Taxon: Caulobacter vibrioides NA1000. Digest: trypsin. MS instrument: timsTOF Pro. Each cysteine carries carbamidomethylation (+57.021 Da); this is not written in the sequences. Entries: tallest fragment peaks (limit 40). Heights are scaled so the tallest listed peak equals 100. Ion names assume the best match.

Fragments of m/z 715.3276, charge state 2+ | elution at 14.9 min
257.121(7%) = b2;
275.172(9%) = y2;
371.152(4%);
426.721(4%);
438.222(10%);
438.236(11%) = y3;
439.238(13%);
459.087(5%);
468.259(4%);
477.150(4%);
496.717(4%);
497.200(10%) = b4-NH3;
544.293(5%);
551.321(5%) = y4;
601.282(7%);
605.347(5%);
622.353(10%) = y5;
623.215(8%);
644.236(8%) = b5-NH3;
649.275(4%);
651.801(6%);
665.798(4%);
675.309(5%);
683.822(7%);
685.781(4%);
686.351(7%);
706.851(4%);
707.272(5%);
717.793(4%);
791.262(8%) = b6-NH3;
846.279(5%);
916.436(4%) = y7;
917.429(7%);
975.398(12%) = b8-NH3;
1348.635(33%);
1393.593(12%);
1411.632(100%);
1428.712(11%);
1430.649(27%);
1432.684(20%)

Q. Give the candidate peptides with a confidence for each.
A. QQQEM(+15.99)M(+15.99)ALYQK
Match probability: 0.99
Other possibilities: -

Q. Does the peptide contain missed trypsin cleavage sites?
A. No.

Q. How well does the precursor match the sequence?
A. The computed m/z is 715.3261; the error is therefore +2.0 ppm.

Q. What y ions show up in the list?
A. y2, y3, y4, y5 and y7.

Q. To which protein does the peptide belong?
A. Membrane protein insertase YidC (yidC, B8H1E8), residues 438 to 448.